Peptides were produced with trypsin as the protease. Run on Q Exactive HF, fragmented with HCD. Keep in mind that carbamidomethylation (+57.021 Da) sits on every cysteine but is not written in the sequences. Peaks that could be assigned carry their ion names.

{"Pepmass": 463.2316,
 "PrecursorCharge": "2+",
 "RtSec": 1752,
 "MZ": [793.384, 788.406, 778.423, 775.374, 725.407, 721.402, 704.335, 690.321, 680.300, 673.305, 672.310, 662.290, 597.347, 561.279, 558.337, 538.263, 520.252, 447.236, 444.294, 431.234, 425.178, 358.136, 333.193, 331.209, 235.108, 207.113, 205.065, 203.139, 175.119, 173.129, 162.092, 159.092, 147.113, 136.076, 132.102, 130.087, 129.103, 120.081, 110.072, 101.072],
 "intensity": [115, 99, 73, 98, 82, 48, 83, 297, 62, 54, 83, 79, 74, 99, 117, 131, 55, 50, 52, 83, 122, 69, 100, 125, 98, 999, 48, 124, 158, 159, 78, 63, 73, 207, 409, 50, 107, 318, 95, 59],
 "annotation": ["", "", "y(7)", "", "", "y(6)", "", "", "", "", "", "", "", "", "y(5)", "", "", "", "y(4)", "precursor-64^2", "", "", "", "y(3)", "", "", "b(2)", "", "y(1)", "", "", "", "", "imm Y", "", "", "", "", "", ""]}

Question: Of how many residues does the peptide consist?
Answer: The peptide is 8 residues long.

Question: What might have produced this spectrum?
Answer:
* M[Oxidation]GYNIGVR (confidence 99%)

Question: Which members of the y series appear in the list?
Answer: y1, y3, y4, y5, y6 and y7.

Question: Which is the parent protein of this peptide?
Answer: Trafficking protein particle complex subunit 3 (Trappc3, O55013), residues 47 to 54.

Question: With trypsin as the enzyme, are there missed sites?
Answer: No site was missed.

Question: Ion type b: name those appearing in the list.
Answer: b2.